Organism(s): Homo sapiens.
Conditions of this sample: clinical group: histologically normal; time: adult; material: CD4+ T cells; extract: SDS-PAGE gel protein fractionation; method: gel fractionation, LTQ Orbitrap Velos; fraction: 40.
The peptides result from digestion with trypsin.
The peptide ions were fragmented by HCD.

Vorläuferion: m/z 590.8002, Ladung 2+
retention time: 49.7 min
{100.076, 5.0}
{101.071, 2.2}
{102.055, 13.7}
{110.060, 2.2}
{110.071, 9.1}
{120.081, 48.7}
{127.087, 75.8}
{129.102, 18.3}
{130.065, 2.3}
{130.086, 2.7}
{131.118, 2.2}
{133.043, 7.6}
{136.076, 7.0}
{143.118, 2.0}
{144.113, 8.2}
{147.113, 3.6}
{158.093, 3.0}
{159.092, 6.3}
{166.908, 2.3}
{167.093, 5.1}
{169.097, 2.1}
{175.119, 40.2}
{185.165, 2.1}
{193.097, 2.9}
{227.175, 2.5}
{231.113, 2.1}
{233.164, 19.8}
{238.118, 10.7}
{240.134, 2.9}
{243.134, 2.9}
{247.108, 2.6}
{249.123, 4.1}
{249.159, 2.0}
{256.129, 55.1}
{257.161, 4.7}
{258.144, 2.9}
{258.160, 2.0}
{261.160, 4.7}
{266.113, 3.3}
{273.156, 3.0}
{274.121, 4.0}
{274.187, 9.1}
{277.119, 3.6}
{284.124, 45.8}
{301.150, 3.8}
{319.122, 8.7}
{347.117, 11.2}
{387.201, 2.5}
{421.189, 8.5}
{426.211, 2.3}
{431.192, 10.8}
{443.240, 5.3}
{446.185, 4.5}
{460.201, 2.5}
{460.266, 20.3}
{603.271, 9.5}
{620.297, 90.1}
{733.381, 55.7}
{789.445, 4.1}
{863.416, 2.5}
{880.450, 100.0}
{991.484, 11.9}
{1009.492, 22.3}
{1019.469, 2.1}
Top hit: [+43.0058]-KEFIC[+57.0215]WVR, 99%
Molecular formula: C54H81N15O13S | Precursor error: -0.0 ppm | Species: Homo sapiens | Observed mass: 1179.586 Da | Order not shown by the fragments: none
Labelled peaks: 102.055 immonium E, 120.081 immonium F, 133.043 immonium C(cam), 144.113 a1, 158.093 y1-17, 159.092 immonium W, 175.119 y1, 233.164 int. FI-28, 249.123 int. EF-28, 257.161 y2-17, 261.160 int. FI, 273.156 a2, 274.121 int. IC[+57.0215], 274.187 y2, 277.119 int. EF, 284.124 b2-17, 301.150 b2, 319.122 int. C[+57.0215]W-28, 347.117 int. C[+57.0215]W, 421.189 int. FIC[+57.0215], 431.192 b3-17, 443.240 y3-17, 446.185 int. C[+57.0215]WV, 460.201 int. IC[+57.0215]W, 460.266 y3, 603.271 y4-17, 620.297 y4, 733.381 y5, 863.416 y6-17, 880.450 y6, 991.484 y7-18, 1009.492 y7